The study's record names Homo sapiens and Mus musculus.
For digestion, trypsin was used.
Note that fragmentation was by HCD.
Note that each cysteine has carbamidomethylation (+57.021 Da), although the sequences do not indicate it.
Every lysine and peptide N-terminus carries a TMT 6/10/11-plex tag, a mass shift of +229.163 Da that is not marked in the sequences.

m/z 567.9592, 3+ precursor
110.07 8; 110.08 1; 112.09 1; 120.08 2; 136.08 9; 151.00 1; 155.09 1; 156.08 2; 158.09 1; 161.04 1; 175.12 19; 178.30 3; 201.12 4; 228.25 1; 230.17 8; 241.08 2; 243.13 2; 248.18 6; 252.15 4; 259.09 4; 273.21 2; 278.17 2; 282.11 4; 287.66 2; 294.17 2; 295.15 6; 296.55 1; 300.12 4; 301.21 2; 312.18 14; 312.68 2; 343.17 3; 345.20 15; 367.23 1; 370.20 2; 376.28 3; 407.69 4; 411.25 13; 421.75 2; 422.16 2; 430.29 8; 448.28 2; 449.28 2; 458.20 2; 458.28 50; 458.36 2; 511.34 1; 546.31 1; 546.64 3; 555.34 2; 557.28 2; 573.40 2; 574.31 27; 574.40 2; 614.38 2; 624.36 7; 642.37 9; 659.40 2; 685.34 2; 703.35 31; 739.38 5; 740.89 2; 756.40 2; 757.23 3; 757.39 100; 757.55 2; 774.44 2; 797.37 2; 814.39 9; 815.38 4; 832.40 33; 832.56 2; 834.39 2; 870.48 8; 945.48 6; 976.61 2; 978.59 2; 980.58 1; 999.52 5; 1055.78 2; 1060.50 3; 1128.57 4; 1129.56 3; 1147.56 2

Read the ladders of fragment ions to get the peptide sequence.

The precursor's neutral mass is 1700.856 Da, given m/z 567.9592 and charge 3+.

For the y series, read from the C-terminus and start from water plus a proton (19.018):
y1 175.12: +156.10 = R
y2 312.18: +137.06 = H
y3 411.25: +99.07 = V
y4 574.31: +163.06 = Y
y5 703.35: +129.04 = E
y6 832.40: +129.05 = E
y7 945.48: +113.08 = L/I
y8 1060.50: +115.02 = D
Final y -> MH+: 641.36 = an unresolved gap

In the b series, reading runs from the N-terminus and begins at a proton (1.007):
b1 345.20: +344.19 = D with the terminal +229.16
b2 458.28: +113.08 = L/I
b3 555.34: +97.06 = P
b4 642.37: +87.03 = S
b5 757.39: +115.02 = D
b6 870.48: +113.09 = L/I
b7 999.52: +129.04 = E
b8 1128.57: +129.05 = E

Sequence matched: DLPSDIEEYVHR (theoretical mass 1700.857 Da). The steps do not tell L from I, so the letters chosen there are not shown by the ladders.

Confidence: confident
Identified fragments: 110.07 [immonium H]; 112.09 [immonium R-NH3]; 136.08 [immonium Y]; 158.09 [y1-NH3+]; 175.12 [y1+]; 230.17 [intact tag]; 241.08 [internal EE-H2O]; 243.13 [internal IE]; 259.09 [internal EE]; 282.11 [internal PSD-H2O]; 287.66 [y4++]; 294.17 [y2-H2O+]; 295.15 [y2-NH3+]; 300.12 [internal PSD]; 312.18 [y2+]; 343.17 [y5-H2O++]; 345.20 [b1+]; 407.69 [y6-H2O++]; 411.25 [y3+]; 422.16 [internal EEY]; 430.29 [a2+]; 458.28 [b2+]; 555.34 [b3+]; 557.28 [y4-NH3+]; 574.31 [y4+]; 624.36 [b4-H2O+]; 642.37 [b4+]; 685.34 [y5-H2O+]; 703.35 [y5+]; 739.38 [b5-H2O+]; 757.39 [b5+]; 814.39 [y6-H2O+]; 832.40 [y6+]; 870.48 [b6+]; 945.48 [y7+]; 999.52 [b7+]; 1060.50 [y8+]; 1128.57 [b8+]